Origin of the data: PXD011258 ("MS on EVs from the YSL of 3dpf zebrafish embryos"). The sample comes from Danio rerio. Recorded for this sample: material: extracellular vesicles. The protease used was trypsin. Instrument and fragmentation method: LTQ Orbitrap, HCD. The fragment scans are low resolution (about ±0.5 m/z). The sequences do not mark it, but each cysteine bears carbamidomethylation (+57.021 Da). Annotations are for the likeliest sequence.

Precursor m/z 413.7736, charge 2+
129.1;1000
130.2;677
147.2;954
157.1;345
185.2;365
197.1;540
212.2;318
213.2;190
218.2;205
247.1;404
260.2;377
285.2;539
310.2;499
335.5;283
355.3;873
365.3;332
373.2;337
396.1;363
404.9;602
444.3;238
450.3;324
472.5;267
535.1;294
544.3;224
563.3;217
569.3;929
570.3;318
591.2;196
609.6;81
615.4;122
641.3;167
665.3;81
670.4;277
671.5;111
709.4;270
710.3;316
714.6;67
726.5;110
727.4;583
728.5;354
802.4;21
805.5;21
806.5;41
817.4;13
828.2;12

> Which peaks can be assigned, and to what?
147.2 is y1, 260.2 is y2, 373.2 is y3, 472.5 is y4, 569.3 is y5, 285.2 is y5++, 670.4 is y6, 727.4 is y7, 157.1 is b2, 709.4 is y7-H2O, 129.1 is a2 or y1-H2O, 404.9 is prec-H2O++, 570.3 is y5 isotope, 671.5 is y6 isotope, 728.5 is y7 isotope

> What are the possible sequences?
VGTPVIIK (99%)

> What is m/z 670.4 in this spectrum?
You are looking at y6 at m/z 670.4, which corresponds to the last 6 residues (TPVIIK), charge 1+.

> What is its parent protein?
Vitellogenin 6 precursor (vtg6, A0A8M1NG90), residues 383 to 390 (not unique: other genes encoding it, 5).